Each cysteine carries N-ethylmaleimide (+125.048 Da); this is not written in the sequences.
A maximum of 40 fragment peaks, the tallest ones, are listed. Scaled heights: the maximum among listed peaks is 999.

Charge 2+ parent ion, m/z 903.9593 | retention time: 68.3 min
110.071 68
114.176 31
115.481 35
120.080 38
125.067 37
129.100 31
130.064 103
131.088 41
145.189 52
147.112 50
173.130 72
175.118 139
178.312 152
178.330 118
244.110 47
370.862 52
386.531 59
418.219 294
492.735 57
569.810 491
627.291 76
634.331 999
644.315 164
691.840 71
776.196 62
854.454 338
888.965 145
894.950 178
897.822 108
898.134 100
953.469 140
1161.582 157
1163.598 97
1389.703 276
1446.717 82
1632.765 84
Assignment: (-17.03)-QSIIDEQRPLPEGWR
Match probability: 50%
Next best: (-17.03)-QSILDEQRPLPEGWR (confidence 50%)
Neutral mass: 1805.904 Da
Annotated peaks (first sequence): 175.118 y1, 244.110 int(GW), 418.219 y3, 569.810 y9^2, 627.291 y5-NH3, 634.331 y10^2, 644.315 y5, 691.840 y11^2, 854.454 y7, 894.950 precursor-H2O^2, 953.469 b8, 1163.598 b10, 1389.703 b12, 1446.717 b13

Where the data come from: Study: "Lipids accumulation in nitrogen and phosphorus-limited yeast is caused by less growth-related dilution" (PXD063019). The study's record names Yarrowia lipolytica and Rhodotorula toruloides. The protease used was trypsin. Tandem mass spectra were obtained by HCD.